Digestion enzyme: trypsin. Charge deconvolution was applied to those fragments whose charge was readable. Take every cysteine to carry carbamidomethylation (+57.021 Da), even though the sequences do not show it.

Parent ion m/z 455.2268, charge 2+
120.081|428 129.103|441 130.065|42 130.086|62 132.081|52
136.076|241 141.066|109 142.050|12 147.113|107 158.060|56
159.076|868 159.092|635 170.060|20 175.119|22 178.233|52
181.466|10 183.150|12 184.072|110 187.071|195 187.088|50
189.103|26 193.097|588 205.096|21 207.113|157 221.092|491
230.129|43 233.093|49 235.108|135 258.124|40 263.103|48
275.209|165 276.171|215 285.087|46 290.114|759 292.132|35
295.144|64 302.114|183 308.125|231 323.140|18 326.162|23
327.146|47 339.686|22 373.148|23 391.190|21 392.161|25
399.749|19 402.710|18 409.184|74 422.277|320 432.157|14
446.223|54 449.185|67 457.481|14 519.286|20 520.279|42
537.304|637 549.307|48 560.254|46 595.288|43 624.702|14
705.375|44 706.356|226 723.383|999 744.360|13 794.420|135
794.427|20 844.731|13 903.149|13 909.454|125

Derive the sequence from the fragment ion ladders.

For the precursor at m/z 455.2268 in charge state 2+, the neutral mass is 908.439 Da.

The y-ion series, read from the C-terminus, with a start of 19.018 (water plus a proton):
y1 147.113: +128.095 = K
y2 275.209: +128.096 = K
y3 422.277: +147.068 = F
y4 537.304: +115.027 = D
y5 723.383: +186.079 = W
y6 794.420: +71.037 = A
Remaining mass between the last y ion and MH+: 115.03 = D

b ions, from the N-terminus, starting at a proton (1.007):
b ion 187.071: +186.064 = a gap consistent with W, or A + D, or E + G
b ion 373.148: +186.077 = W

The peptide comes out as DAWDFKK, calculated mass 908.439 Da.

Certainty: high
Peak labels: 147.113 -> y(1), 275.209 -> y(2), 422.277 -> y(3), 537.304 -> y(4), 723.383 -> y(5), 794.420 -> y(6), 187.071 -> b(2), 373.148 -> b(3), 129.103 -> y(1)-H2O, 130.086 -> y(1)-NH3, 520.279 -> y(4)-NH3, 705.375 -> y(5)-H2O, 706.356 -> y(5)-NH3, 159.076 -> a(2), 446.223 -> precursor-H2O(2+), 909.454 -> precursor, 230.129 -> internal-AW-CO, 235.108 -> internal-DF-CO, 258.124 -> internal-AW, 263.103 -> internal-DF, 276.171 -> internal-FK, 302.114 -> internal-WD, 449.185 -> internal-WDF, 120.081 -> immonium F, 159.092 -> immonium W